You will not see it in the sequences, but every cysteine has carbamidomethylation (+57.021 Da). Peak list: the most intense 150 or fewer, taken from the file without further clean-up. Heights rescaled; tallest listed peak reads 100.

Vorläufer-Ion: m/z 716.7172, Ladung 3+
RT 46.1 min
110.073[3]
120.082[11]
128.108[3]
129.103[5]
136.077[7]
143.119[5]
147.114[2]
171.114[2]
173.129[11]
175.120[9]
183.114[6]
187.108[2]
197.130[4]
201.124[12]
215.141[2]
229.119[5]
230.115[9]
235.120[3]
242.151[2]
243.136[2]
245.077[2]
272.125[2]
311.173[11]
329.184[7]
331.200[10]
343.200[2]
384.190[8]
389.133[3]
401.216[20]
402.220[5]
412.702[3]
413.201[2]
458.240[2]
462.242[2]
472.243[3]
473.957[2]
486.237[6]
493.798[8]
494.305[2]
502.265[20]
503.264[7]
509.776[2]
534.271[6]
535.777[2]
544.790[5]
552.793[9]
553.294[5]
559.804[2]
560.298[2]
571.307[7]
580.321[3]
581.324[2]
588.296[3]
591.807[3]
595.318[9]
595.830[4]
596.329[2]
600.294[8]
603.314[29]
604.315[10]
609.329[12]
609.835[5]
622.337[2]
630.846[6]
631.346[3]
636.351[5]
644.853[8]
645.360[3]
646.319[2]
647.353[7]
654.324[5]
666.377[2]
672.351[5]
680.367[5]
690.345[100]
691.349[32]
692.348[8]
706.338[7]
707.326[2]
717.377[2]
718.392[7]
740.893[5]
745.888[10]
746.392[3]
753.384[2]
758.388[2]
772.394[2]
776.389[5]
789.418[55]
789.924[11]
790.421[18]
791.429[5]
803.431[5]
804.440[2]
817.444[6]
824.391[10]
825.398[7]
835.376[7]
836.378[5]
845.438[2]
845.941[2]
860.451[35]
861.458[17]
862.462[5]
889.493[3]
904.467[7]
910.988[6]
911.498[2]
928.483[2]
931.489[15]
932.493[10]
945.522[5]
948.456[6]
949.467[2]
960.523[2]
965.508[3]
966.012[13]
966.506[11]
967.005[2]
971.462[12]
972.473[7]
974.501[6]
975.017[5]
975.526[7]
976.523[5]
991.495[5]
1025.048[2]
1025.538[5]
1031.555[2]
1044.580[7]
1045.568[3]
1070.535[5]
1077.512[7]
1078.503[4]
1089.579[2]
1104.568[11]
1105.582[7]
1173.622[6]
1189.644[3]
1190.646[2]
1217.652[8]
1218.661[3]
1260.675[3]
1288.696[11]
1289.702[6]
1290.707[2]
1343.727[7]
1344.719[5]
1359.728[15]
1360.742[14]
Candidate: VTQLEPHGLELAAVSTTPER, confident
Modified residues: none; Theoretical neutral mass: 2147.1222 Da; Bonds covered: 16 of 19; Protein match: Nuclear receptor subfamily 2 group E member 1 (NR2E1, Q9Y466); Location: 134-153; Taxon: Homo sapiens; Neutral mass: 2147.130 Da
Identified fragments: 175.120 [y1], 401.216 [y3], 502.265 [y4], 603.314 [y5], 690.345 [y6], 789.418 [y7], 860.451 [y8], 931.489 [y9], 1044.580 [y10], 1173.622 [y11], 1343.727 [y13], 672.351 [y13^2], 740.893 [y14^2], 974.501 [y18^2], 1025.048 [y19^2], 201.124 [b2], 329.184 [b3], 571.307 [b5], 975.526 [b9], 1104.568 [b10], 552.793 [b10^2], 1217.652 [b11], 609.329 [b11^2], 1288.696 [b12], 644.853 [b12^2], 1359.728 [b13], 680.367 [b13^2], 384.190 [y3-NH3], 772.394 [y7-NH3], 845.438 [y16-NH3^2], 965.508 [y18-H2O^2], 966.012 [y18-NH3^2], 183.114 [b2-H2O], 311.173 [b3-H2O], 636.351 [b12-NH3^2], 173.129 [a2], 143.119 [int. GL-CO], 171.114 [int. GL], 187.108 [int. VS], 215.141 [int. LE-CO], 230.115 [int. TQ], 235.120 [int. PH], 242.151 [int. QL], 243.136 [int. LE], 343.200 [int. TQL], 472.243 [int. TQLE], 534.271 [int. PHGLE], 647.353 [int. PHGLEL], 110.073 [imm(H)], 402.220 [y3 isotope], 503.264 [y4 isotope], 553.294 [b10^2 isotope], 604.315 [y5 isotope], 609.835 [b11^2 isotope], 645.360 [b12^2 isotope], 691.349 [y6 isotope], 692.348 [y6 2nd isotope], 790.421 [y7 isotope], 791.429 [y7 2nd isotope], 845.941 [y16-NH3^2 isotope], 861.458 [y8 isotope], 862.462 [y8 2nd isotope], 932.493 [y9 isotope], 966.506 [y18-NH3^2 isotope], 967.005 [y18-NH3^2 2nd isotope], 976.523 [b9 isotope], 1218.661 [b11 isotope], 1289.702 [b12 isotope], 1290.707 [b12 2nd isotope], 1360.742 [b13 isotope]

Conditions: The sample analysed here came from Homo sapiens. MS2 fragmentation method: HCD.